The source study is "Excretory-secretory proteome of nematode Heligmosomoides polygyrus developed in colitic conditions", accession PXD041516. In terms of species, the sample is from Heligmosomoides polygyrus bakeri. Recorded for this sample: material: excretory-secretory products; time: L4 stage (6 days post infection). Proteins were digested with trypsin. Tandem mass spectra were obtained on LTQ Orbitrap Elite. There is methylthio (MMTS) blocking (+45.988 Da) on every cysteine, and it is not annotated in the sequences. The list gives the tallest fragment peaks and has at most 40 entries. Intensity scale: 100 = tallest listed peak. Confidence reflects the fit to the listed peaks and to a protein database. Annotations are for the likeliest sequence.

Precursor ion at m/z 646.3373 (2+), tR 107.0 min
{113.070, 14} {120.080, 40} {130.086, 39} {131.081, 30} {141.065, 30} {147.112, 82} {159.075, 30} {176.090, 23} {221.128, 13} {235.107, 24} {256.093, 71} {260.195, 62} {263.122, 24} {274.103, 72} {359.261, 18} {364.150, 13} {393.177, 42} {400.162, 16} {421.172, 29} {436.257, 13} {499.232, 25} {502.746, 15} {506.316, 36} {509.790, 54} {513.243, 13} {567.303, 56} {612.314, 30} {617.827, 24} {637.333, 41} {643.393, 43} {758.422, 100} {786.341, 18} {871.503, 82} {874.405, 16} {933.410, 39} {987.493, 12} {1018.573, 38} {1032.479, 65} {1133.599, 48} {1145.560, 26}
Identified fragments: y1 +K 147.112 | y2 +I 260.195 | y5 +HFV 643.393 | y6 +D 758.422 | y7 +I 871.503 | y7²⁺ 436.257 | y8 +F 1018.573 | y8²⁺ 509.790 | y9 +D 1133.599 | y9²⁺ 567.303 | y10²⁺ +T 617.827 | b2 +GT 159.075 | b3 +D 274.103 | b4 +F 421.172 | b7 +IDH 786.341 | b8 +F 933.410 | b9 +V 1032.479 | b10 +I 1145.560 | y1-NH3 130.086 | b2-H2O 141.065 | b3-H2O 256.093 | a2 131.081 | a4 393.177 | precursor-H2O²⁺ 637.333 | int TDF 364.150 | int DHF 400.162 | int DHFV 499.232 | int FIDH 513.243 | imm. F 120.080
Candidate: GTDFIDHFVIK [99%]
PTMs: none
Chemical formula: C61H90N14O17
Error: -0.6 ppm
Matched intensity: 85%
Backbone bonds with an ion: 10 of 10
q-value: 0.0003
Protein: Uncharacterized protein (HPBE_LOCUS6842, A0A183FIT3)
Organism: Heligmosomoides polygyrus
Measured neutral mass: 1290.660 Da
Residues whose order the peaks leave open: none